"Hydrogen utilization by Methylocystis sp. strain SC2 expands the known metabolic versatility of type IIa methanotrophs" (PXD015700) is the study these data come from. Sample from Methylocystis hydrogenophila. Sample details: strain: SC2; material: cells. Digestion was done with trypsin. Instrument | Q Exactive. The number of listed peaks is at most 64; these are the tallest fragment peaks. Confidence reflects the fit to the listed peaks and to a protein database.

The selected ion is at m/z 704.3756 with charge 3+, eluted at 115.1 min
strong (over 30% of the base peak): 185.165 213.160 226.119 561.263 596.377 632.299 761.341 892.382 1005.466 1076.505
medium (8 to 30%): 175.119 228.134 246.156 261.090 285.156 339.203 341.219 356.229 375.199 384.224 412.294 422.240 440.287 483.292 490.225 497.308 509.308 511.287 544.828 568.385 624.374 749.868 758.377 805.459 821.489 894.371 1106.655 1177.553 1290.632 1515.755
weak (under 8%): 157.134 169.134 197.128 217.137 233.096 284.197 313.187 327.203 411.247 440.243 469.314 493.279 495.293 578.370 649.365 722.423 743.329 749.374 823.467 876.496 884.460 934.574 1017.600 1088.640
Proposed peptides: {"IVAGVGVPQLTAIMEAADEAR": 0.99}
Chemical formula: C91H155N25O30S
Calculated monoisotopic mass: 2110.1092 Da
Precursor error: -2.0 ppm
Matched intensity: 83%
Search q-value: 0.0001
From protein: Inosine-5'-monophosphate dehydrogenase (guaB, A0A3G8M4B4)
Precursor neutral mass: 2110.105 Da
Interpreted peaks:
ion	m/z
y8	892.382
y7	761.341
y6	632.299
a2	185.165
y9	1005.466
y5	561.263
b2	213.160
internal PQ	226.119
b7	596.377
y10	1076.505
y11	1177.553
y3	375.199
internal PQL	339.203
y2	246.156
b6	497.308
y4	490.225
b4	341.219
y14	1515.755
y14++	758.377
y1	175.119
y12	1290.632
b12	1106.655
b9	821.489
internal PQLTA	511.287
b5	440.287
a7	568.385
internal PQLTAI	624.374
internal ME	261.090
internal AGVG	285.156
y14-NH3++	749.868
internal VAG	228.134
a5	412.294
y7-H2O	743.329
b3	284.197
b7-H2O	578.370
internal VAGV	327.203
y14-H2O++	749.374
b10	934.574
a6	469.314
internal VP	197.128
internal ME-CO	233.096
b12-H2O	1088.640
internal VP-CO	169.134
internal GVGV	313.187